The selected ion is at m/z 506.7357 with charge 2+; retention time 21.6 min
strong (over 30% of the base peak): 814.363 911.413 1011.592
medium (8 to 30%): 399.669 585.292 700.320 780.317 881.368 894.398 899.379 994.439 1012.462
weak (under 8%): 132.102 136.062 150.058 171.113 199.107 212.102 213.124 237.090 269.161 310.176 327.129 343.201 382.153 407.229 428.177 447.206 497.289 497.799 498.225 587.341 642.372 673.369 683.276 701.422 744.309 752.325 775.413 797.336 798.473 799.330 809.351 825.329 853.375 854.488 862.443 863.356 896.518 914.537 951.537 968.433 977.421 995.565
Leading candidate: TPNDGRCHL [very strong, 99%]
Chemical formula: C40H65N15O14S; Calculated monoisotopic mass: 1011.4556 Da; Explained intensity: 51%; Bond coverage: 6 of 8; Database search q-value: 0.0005; Protein match: Integrin beta-2 (ITGB2, P05107); Location: 280-288; Species: Homo sapiens; Order taken from the database: G5-C7
Assignments: y1 132.102; a2 171.113; b2 199.107; PN internal 212.102; y2 269.161; PND internal 327.129; b4 428.177; y8-H2O 2+ 447.206; precursor-NH3 2+ 498.225; y5 585.292; y6 700.320; b7 744.309; y7-NH3 797.336; y7 814.363; a8 853.375; b8-H2O 863.356; b8 881.368; y8 911.413; precursor 1012.462

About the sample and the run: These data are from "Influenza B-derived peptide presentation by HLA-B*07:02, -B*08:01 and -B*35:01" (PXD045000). Taxon: Homo sapiens. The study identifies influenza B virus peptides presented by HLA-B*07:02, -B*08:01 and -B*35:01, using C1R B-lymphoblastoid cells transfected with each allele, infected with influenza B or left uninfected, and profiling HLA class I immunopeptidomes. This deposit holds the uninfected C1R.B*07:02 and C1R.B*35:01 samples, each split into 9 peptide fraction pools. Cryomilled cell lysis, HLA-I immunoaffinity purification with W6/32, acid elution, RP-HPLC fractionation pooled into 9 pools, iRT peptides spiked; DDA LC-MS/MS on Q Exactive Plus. Sample details: strain: C1R.B*07:02; material: B-lymphoblastoid cells; genotype: transfected with HLA-B*07:02; treatment: uninfected; extract: HLA class I peptides immunopurified with W6/32 antibody; fraction: pool 5. These peptides were analyzed without prior protease digestion.